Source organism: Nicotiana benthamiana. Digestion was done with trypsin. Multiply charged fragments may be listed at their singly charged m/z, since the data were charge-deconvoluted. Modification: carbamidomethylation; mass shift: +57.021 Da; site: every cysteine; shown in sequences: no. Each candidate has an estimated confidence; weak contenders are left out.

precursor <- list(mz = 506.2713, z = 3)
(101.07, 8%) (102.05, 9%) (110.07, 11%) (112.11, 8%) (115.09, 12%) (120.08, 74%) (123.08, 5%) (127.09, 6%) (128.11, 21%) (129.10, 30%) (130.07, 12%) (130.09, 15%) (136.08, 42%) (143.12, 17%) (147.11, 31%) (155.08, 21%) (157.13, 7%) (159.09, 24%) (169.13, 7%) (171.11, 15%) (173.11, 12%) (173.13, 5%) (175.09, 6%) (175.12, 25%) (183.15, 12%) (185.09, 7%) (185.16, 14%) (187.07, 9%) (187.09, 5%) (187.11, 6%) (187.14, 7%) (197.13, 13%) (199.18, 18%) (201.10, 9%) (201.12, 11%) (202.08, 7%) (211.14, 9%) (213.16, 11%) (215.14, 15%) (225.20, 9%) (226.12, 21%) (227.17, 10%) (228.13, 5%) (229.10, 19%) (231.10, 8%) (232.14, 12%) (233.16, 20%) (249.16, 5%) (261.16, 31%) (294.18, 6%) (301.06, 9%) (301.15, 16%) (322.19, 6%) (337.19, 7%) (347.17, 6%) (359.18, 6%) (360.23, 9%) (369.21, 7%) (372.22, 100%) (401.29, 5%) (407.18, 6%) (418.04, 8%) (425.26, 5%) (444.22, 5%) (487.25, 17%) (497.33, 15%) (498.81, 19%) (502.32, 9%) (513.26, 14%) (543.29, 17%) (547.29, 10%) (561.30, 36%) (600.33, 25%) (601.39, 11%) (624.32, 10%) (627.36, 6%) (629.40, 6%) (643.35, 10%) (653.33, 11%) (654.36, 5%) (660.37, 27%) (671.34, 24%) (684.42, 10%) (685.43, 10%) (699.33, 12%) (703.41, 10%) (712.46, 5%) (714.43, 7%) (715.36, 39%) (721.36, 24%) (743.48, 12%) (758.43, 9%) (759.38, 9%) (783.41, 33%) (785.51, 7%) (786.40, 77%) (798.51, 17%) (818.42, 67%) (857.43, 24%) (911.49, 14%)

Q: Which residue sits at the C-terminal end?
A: Lysine, K.

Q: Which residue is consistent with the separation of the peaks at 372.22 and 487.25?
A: The residue mass of aspartate (D) is 115.03, which matches the gap of 115.03.

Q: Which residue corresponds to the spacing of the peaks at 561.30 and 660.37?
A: With a residue mass of 99.07, valine (V) matches the gap of 99.07.

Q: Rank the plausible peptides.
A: IFVSNVAADLDPQK [confident, 99%]

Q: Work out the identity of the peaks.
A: {"immonium Q": 101.07, "immonium F": 120.08, "y1-H2O": 129.10, "y1-NH3": 130.09, "y1": 147.11, "a2": 233.16, "b2": 261.16, "VSN internal": 301.15, "b3": 360.23, "y3": 372.22, "y4": 487.25, "b5-H2O": 543.29, "b5": 561.30, "y5": 600.33, "b6-NH3": 643.35, "b6": 660.37, "y6": 715.36, "y7": 786.40, "y8": 857.43}

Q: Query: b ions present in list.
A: b2, b3, b5 and b6.